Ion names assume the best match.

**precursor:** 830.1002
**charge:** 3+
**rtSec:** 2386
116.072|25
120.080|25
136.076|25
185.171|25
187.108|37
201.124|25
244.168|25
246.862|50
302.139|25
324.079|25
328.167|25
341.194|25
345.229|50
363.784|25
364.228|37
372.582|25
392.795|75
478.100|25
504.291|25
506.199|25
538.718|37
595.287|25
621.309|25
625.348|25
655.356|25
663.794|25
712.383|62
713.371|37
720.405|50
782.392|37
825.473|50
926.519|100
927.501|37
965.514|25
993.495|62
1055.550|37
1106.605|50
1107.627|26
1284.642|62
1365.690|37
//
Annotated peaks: 120.080 is imm. F, 136.076 is imm. Y, 187.108 is internal VS, 345.229 is y3, 364.228 is b3, 655.356 is y5, 712.383 is y6, 720.405 is b7, 825.473 is y7, 926.519 is y8, 965.514 is a10, 993.495 is b10, 1055.550 is y9, 1106.605 is b11, 1365.690 is y12-NH3
Matches:
#1 IHIGEAVSEGIVNNETLGYFIGR 0.90
Formula: C111H174N30O35; Calculated monoisotopic mass: 2487.2758 Da; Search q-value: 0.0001; Measured neutral mass: 2487.279 Da; Order not shown by the fragments: I1-I3, G4-V7, S8-G10, V12-N14, Y19-F20, I21-R23

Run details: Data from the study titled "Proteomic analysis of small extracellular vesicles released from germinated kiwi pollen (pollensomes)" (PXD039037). Species sampled: Actinidia chinensis. Sample conditions: material: extracellular vesicles from pollen; treatment: germinated pollen; medium: germination medium (10% sucrose, boric acid, calcium nitrate). The proteins had been digested by trypsin. MS used: TripleTOF 6600.